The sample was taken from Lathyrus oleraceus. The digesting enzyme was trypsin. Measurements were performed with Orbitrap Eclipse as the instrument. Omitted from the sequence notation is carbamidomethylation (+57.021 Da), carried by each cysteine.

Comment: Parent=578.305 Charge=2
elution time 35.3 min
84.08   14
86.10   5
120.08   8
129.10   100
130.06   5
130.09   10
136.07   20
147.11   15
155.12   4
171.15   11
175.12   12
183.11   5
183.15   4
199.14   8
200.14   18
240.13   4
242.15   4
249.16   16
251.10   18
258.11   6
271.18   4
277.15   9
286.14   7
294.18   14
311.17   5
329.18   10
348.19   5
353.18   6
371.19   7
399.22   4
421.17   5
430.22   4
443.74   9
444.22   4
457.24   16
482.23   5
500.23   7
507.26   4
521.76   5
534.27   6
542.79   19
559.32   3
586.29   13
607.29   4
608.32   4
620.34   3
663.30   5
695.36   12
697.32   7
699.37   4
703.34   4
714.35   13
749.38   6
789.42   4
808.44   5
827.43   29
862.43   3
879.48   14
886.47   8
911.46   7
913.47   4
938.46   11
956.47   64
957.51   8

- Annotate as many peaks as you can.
  y1+ +K 147.11, y2+ +F 294.18, y3+ +Y 457.24, y4+ +E 586.29, y5+ +Q 714.35, y6+ +L 827.43, y7+ +E 956.47, y8++ +K 542.79, b2+ +AK 200.14, b3+ +E 329.18, b6+ +LQE 699.37, b7+ +Y 862.43, y1-H2O+ 129.10, y1-NH3+ 130.09, y2-NH3+ 277.15, y5-NH3+ 697.32, y7-H2O+ 938.46, y8-NH3++ 534.27, b2-NH3+ 183.11, b3-H2O+ 311.17, internal LQ 242.15, internal QE 258.11, internal ELQ-H2O 353.18, internal ELQ 371.19, internal QEY 421.17, internal ELQE 500.23, imm. K-NH3 84.08, imm. L/I 86.10, imm. F 120.08, imm. Y 136.07

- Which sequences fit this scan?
  AKELQEYFK [99%]

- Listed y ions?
  y1, y2, y3, y4, y5, y6, y7 and y8.

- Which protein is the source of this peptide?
  Light-harvesting complex-like protein ohp2 (KIW84_065149, A0A9D5A721, Pisum sativum), residues 128 to 136.